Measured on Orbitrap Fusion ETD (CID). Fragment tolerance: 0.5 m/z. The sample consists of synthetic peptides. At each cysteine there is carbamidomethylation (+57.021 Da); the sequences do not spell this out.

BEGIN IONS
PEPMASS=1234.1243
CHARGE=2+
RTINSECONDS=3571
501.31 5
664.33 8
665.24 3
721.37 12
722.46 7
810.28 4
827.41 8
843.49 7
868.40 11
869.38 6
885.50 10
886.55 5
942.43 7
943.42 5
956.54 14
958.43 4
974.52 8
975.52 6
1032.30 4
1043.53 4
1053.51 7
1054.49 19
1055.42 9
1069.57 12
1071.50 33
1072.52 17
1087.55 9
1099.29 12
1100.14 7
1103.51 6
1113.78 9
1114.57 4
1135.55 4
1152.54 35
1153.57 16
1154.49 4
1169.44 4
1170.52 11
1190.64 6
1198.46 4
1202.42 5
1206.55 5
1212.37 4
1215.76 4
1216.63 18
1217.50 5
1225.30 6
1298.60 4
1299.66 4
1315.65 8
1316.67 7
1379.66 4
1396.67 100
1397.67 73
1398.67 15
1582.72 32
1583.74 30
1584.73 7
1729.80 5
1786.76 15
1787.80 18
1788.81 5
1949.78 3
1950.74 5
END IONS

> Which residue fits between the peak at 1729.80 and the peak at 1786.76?
They sit 56.96 apart, and that matches glycine (G) (residue mass 57.02).

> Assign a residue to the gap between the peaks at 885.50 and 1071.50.
The match is tryptophan (W): gap 186.00, residue mass 186.08.

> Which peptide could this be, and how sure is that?
QIYLYGFWPFPLDQNQNPVK
Estimated confidence: 0.99

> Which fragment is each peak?
501.31,b4-NH3
664.33,b5-NH3
665.24,b5-NH3 isotope
721.37,b6-NH3
722.46,b6-NH3 isotope
810.28,y7-NH3
827.41,y7
868.40,b7-NH3
869.38,b7-NH3 isotope
885.50,b7
886.55,b7 isotope
942.43,y8
943.42,y8 isotope
1043.53,a8
1053.51,b8-H2O
1054.49,b8-NH3
1071.50,b8
1072.52,b8 isotope
1113.78,y18++
1135.55,y10-NH3
1152.54,y10
1153.57,y10 isotope
1170.52,y19++
1225.30,precursor-H2O++
1298.60,b10-NH3
1299.66,y11
1315.65,b10
1316.67,b10 isotope
1379.66,y12-NH3
1396.67,y12
1397.67,y12 isotope
1582.72,y13
1583.74,y13 isotope
1729.80,y14
1786.76,y15
1787.80,y15 isotope
1949.78,y16
1950.74,y16 isotope

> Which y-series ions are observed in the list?
y7, y8, y10, y11, y12, y13, y14, y15, y16, y18 and y19.

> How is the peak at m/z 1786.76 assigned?
You are looking at y15 at m/z 1786.76, which corresponds to the last 15 residues (GFWPFPLDQNQNPVK), charge 1+.

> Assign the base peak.
m/z 1396.67: y12, the last 12 residues (PFPLDQNQNPVK), charge 1+.

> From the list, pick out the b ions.
b7, b8 and b10.